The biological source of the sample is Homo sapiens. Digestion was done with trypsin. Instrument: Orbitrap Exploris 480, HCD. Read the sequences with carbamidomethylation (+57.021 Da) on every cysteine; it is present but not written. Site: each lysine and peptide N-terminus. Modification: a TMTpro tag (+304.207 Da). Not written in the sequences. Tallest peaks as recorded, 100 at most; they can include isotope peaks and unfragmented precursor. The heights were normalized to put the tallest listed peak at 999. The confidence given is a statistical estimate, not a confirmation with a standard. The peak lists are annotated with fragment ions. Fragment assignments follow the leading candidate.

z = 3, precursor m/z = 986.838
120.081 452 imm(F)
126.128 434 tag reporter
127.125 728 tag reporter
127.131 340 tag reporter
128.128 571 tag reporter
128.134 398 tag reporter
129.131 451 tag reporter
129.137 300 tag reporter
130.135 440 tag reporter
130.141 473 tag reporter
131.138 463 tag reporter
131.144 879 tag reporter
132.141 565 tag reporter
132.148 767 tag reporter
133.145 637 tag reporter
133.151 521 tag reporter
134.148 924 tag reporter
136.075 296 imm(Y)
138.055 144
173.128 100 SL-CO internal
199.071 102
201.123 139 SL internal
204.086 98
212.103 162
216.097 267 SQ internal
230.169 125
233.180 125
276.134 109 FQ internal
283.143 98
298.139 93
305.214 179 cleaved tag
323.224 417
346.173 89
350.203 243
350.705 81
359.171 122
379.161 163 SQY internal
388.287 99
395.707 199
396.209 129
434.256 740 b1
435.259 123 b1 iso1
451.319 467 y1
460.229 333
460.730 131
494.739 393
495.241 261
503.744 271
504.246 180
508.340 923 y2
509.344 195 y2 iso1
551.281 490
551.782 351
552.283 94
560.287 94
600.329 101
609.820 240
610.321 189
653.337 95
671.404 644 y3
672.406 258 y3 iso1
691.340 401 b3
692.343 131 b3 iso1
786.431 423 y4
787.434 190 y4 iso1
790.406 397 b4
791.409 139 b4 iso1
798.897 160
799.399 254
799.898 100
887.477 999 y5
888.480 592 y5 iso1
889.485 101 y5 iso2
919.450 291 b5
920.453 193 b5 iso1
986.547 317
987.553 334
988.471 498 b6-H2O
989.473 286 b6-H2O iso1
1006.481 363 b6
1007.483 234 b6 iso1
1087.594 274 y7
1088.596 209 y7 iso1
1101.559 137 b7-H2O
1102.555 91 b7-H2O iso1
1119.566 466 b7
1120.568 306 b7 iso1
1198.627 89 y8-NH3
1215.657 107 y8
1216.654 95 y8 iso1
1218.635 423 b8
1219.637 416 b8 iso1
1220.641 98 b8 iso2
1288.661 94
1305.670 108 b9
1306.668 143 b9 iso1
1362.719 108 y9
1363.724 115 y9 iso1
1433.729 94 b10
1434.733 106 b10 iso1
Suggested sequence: EPCVESLVSQYFQTVTDYGK [high]
PTMs: only the fixed ones
Chemical formula: C120[13C]14H206N26[15N]4O42S
Calculated mass: 2957.4978 Da
Bond coverage: 17 of 19
Protein: Apolipoprotein A-II (APOA2, P02652)
Protein positions: 27-46
Precursor neutral mass: 2957.492 Da